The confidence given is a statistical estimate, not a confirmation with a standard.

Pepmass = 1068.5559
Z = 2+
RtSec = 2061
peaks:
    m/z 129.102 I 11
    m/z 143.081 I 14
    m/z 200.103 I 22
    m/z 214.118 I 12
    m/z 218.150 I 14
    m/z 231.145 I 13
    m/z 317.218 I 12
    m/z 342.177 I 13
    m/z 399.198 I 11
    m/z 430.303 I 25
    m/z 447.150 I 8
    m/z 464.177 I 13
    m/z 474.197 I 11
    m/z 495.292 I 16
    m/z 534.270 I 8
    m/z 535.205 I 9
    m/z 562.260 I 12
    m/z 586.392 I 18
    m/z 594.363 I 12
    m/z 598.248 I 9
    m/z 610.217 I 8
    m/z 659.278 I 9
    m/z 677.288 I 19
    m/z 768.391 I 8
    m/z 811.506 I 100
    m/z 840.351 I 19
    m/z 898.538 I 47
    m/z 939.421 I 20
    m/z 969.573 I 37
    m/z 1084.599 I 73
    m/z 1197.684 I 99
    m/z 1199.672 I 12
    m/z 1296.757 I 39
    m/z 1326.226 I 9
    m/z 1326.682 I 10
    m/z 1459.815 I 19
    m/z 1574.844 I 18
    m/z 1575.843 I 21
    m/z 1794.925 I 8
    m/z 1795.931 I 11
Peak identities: y1-H2O 129.10 | b2 143.08 | internal-AQ 200.10 | b3 214.12 | y2 218.15 | y3 317.22 | b4 342.18 | b5 399.20 | y4 430.30 | internal-QGYD 464.18 | internal-PGAGVL 495.29 | a6 534.27 | b6 562.26 | y6 586.39 | b7-H2O 659.28 | b7 677.29 | y9 811.51 | b8 840.35 | y10 898.54 | b9 939.42 | y11 969.57 | y12 1084.60 | y13 1197.68 | y14 1296.76 | y15 1459.82 | y16 1574.84 | y16 iso1 1575.84 | y18 1794.93 | y18 iso1 1795.93
Proposed sequence: AAAQGYDYVIDASPGAGVLVAK
ID confidence: 99%
Modified residues: none; Molecular formula: C96H150N24O31; Theoretical neutral mass: 2135.0899 Da; Bonds covered: 16 of 21; Protein match: Outer membrane chaperone Skp (OmpH) (Celly_1948, F0RD69); Residues: 134-155; Organism: Cellulophaga lytica; Precursor neutral mass: 2135.097 Da

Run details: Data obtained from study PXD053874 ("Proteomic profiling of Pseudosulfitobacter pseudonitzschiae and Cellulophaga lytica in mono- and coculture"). Species in the dataset: Cellulophaga lytica and Pseudosulfitobacter pseudonitzschiae. Sample conditions: material: cells from agar colonies; medium: RMAR agar (1.2% agar). The proteins were cleaved with trypsin. Tandem mass spectra were obtained on Orbitrap Exploris 480 by means of HCD fragmentation.